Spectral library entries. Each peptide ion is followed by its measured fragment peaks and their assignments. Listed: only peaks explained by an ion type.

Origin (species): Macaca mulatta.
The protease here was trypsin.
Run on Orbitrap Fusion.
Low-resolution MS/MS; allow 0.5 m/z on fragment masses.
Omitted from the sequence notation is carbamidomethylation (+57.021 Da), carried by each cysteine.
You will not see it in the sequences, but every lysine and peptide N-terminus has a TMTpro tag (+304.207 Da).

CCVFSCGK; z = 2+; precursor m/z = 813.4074
451.25 (0.16) (y(1)),
465.25 (0.26) (b(1)),
508.31 (0.42) (y(2)),
625.26 (0.21) (b(2)),
668.35 (0.43) (y(3)),
669.36 (0.08) (y(3) M+1),
696.36 (0.29) (a(3)),
724.33 (0.71) (b(3)),
755.33 (1.00) (y(4)),
804.44 (0.35) (precursor-H2O²⁺),
871.43 (0.73) (b(4)),
902.48 (0.87) (y(5)),
903.48 (0.27) (y(5) M+1),
958.52 (0.35) (b(5)),
959.69 (0.09) (b(5) M+1),
1001.57 (0.19) (y(6)),
1118.51 (0.30) (b(6)),
1161.57 (0.62) (y(7)),
1175.56 (0.16) (b(7))
P(correct): 99%

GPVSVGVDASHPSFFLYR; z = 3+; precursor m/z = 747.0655
451.26 (0.05) (y(3)),
533.76 (0.06) (y(8)²⁺),
558.31 (0.11) (b(3)),
598.29 (0.07) (y(4)),
612.85 (0.13) (y(10)²⁺),
627.38 (0.08) (b(4)-H2O),
645.35 (0.12) (b(4)),
646.34 (0.04) (b(4) M+1),
646.83 (0.32) (b(11)-H2O²⁺),
655.84 (0.12) (b(11)²⁺),
670.33 (0.05) (y(11)²⁺),
726.44 (0.08) (b(5)-H2O),
801.49 (0.12) (b(6)),
832.43 (0.05) (y(6)),
894.98 (0.04) (b(15)²⁺),
900.51 (0.07) (b(7)),
929.52 (1.00) (y(7)),
930.53 (0.40) (y(7) M+1),
951.50 (0.06) (b(16)²⁺),
1015.57 (0.12) (b(8)),
1016.55 (0.06) (b(8) M+1),
1033.02 (0.05) (b(17)²⁺),
1066.51 (0.13) (y(8)),
1067.61 (0.06) (y(8) M+1),
1086.58 (0.09) (b(9)),
1153.54 (0.08) (y(9)),
1154.60 (0.04) (y(9) M+1),
1155.62 (0.13) (b(10)-H2O),
1156.79 (0.03) (b(10)-H2O M+1),
1173.64 (0.16) (b(10)),
1174.57 (0.07) (b(10) M+1),
1339.72 (0.06) (y(11))
P(correct): 99%

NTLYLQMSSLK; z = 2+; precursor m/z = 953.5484
451.30 (0.99) (y(1)),
452.27 (0.16) (y(1) M+1),
564.40 (1.00) (y(2)),
565.44 (0.16) (y(2) M+1),
651.38 (0.12) (y(3)),
738.42 (0.20) (y(4)),
779.55 (0.24) (b(4)-NH3),
796.47 (0.27) (b(4)),
869.50 (0.30) (y(5)),
909.48 (0.22) (b(5)),
997.52 (0.17) (y(6)),
1037.52 (0.23) (b(6)),
1110.58 (0.18) (y(7)),
1168.56 (0.11) (b(7)),
1273.66 (0.19) (y(8)),
1437.71 (0.19) (b(10)-H2O)
P(correct): 99%

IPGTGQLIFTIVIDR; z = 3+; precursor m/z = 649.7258
290.17 (0.15) (y(2)),
403.23 (0.40) (y(3)),
404.18 (0.06) (y(3) M+1),
418.32 (0.30) (b(1)),
429.70 (0.16) (b(6)²⁺),
486.23 (0.61) (b(7)²⁺),
502.24 (0.63) (y(4)),
503.29 (0.17) (y(4) M+1),
533.78 (0.06) (b(8)-H2O²⁺),
536.33 (0.05) (y(9)-H2O²⁺),
542.81 (1.00) (b(8)²⁺),
545.29 (0.06) (y(9)²⁺),
609.42 (0.12) (y(10)²⁺),
615.40 (0.25) (y(5)),
616.37 (0.52) (b(9)²⁺),
637.96 (0.07) (y(11)²⁺),
657.86 (0.07) (b(10)-H2O²⁺),
666.84 (0.24) (b(10)²⁺),
714.44 (0.92) (b(11)-H2O²⁺),
716.39 (0.39) (y(6)),
717.31 (0.15) (y(6) M+1),
723.45 (0.21) (b(11)²⁺),
772.96 (0.65) (b(12)²⁺),
830.00 (0.51) (b(13)²⁺),
858.49 (0.19) (b(6)),
863.47 (0.72) (y(7)),
864.51 (0.37) (y(7) M+1),
958.57 (0.06) (y(8)-H2O),
971.58 (0.06) (b(7)),
976.54 (0.34) (y(8))
P(correct): 99%

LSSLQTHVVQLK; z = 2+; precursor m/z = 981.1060
451.24 (0.64) (y(1)),
564.35 (0.51) (y(2) or a(3)),
692.39 (0.62) (y(3)),
705.48 (0.52) (b(4)),
791.46 (1.00) (y(4)),
792.49 (0.49) (y(4) M+1),
833.42 (0.74) (b(5)),
890.48 (0.46) (y(5)),
1170.63 (0.70) (b(8)),
1269.69 (0.84) (b(9)),
1510.82 (0.64) (b(11))
P(correct): 99%